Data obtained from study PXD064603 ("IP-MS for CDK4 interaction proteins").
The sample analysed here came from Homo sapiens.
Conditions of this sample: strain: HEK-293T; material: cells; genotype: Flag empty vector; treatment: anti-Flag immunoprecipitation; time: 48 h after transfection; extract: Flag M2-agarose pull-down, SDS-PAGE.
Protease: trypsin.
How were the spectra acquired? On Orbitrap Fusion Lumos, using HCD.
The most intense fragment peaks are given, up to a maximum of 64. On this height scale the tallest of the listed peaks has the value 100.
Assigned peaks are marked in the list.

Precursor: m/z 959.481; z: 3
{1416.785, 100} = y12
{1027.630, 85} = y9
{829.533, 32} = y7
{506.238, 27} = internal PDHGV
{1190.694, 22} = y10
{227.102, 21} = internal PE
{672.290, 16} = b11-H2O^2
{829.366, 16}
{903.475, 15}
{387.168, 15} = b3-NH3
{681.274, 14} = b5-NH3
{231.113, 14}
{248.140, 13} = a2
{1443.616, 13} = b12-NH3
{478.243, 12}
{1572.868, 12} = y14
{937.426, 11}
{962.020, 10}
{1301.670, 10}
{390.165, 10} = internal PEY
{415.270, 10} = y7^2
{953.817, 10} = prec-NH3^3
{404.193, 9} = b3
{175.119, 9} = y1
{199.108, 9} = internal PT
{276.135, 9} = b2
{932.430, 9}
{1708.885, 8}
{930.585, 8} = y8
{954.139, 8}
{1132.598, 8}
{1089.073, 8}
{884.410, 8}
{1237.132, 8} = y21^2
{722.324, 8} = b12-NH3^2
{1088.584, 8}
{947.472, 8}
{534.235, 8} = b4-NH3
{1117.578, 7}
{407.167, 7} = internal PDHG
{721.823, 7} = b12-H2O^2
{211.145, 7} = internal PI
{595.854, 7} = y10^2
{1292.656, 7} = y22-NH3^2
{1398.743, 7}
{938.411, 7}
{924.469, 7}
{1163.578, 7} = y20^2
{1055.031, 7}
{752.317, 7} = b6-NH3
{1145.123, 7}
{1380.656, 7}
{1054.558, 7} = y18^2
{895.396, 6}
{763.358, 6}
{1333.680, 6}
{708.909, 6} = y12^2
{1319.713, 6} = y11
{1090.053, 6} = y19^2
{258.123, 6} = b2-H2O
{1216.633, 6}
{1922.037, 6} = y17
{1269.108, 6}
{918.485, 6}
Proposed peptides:
1. QFQFM[Oxidation]AWPDHGVPEYPTPILAFLR, firm
Formula: C138H194N32O34S | Calculated mass: 2875.4156 Da | Bond coverage: 14 of 23 | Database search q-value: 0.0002 | From protein: Receptor-type tyrosine-protein phosphatase F (PTPRF, P10586) | Location: 1508-1531 | Taxon: Homo sapiens | Order not shown by the fragments: Q1-F2, P8-H10, G11-V12, P18-L23